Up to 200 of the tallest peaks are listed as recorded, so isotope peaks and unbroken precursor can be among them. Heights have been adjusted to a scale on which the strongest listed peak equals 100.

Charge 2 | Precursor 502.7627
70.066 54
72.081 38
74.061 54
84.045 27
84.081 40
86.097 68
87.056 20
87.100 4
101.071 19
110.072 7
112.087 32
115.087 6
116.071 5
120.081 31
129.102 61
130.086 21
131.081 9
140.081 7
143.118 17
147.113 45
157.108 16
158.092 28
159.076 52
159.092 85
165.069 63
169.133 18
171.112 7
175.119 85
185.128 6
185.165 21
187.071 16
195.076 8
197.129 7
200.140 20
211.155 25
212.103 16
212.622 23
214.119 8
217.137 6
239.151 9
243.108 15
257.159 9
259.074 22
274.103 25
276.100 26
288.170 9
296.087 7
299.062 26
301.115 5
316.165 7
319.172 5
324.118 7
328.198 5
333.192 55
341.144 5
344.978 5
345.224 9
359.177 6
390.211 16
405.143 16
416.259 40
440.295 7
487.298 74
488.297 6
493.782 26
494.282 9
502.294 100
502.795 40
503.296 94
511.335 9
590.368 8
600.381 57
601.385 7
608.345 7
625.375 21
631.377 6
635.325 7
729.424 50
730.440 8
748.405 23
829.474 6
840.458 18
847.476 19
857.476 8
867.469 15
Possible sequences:
#1 M[+15.9949]QEIAAAVR - 0.99
PTMs: oxidation on M1 | Molecular formula: C41H73N13O14S | Calculated monoisotopic mass: 1003.5121 Da | Precursor mass error: -1.2 ppm | Matched intensity: 34% | Cleavages seen: 7 of 8 | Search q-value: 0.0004 | Neutral mass: 1003.511 Da
Marked peaks:
mz,ion
175.119,y1+
487.298,y5+
86.097,imm L/I
600.381,y6+
729.424,y7+
416.259,y4+
72.081,imm V
112.087,imm R-NH3
158.092,y1-NH3+
84.045,imm E-H2O
276.100,b2+
259.074,b2-NH3+
101.071,imm Q
840.458,y8-NH3+
212.103,b2-CH4SO+
157.108,y1-H2O+
405.143,b3+
345.224,y3+
257.159,y2-NH3+
214.119,internal-AAA
857.476,y8+
601.385,y6+ isotope
488.297,y5+ isotope
341.144,b3-CH4SO+
328.198,y3-NH3+
87.100,imm L/I isotope
Another precursor seems to contribute: RVIAANFGR (2+, m/z 502.29): b4+ 440.295, b5+ 511.335, b6+ 625.375, y6+ 635.325, y7+ 748.405, y8+ 847.476

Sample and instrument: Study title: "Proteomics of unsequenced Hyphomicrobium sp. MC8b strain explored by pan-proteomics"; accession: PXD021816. Biological source: Hyphomicrobium sp. MC8b. The enzyme used for digestion was trypsin. Tandem mass spectra were obtained on Q Exactive HF.